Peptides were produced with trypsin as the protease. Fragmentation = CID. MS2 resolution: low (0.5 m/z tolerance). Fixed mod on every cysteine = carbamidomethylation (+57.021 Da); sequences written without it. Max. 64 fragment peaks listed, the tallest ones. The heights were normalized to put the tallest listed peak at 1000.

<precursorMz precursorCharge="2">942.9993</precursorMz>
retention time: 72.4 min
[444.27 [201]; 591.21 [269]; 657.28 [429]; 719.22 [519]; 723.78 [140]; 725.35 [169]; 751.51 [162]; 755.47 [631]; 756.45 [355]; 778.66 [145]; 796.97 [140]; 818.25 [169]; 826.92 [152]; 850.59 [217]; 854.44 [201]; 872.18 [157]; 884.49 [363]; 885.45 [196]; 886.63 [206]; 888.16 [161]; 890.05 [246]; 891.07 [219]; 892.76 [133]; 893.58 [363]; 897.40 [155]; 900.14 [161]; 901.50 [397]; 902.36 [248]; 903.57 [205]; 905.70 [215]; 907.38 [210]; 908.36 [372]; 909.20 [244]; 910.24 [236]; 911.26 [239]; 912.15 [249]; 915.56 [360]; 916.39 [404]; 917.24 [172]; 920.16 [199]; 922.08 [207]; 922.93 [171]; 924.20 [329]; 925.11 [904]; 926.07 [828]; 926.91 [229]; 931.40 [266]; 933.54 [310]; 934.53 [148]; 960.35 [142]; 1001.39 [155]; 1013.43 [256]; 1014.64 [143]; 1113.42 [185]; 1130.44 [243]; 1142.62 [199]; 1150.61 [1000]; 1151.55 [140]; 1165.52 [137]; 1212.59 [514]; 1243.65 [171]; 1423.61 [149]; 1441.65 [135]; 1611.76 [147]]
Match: [Acetyl]-ATIVNTTEEEPTLAVVR
Certainty: 99%
Elemental formula: C81H137N21O30 | Monoisotopic mass: 1883.9840 Da | Precursor error: +0.0 ppm | Share of listed intensity explained: 25% | Backbone bonds with an ion: 8 of 16 | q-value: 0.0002 | Precursor neutral mass: 1883.984 Da | Residues whose order the peaks leave open: T2-T6, P11-L13, A14-V15, V16-R17
Explained peaks:
y4 444.27
b7-H2O 725.35
y7 755.47
y7 iso1 756.45
b8-H2O 854.44
y8 884.49
y8 iso1 885.45
y16++ 886.63
precursor-H2O++ 933.54
b9 1001.39
y9 1013.43
b10-NH3 1113.42
b10 1130.44
y10 1142.62
y11 1243.65
b13-H2O 1423.61
b13 1441.65
b15 1611.76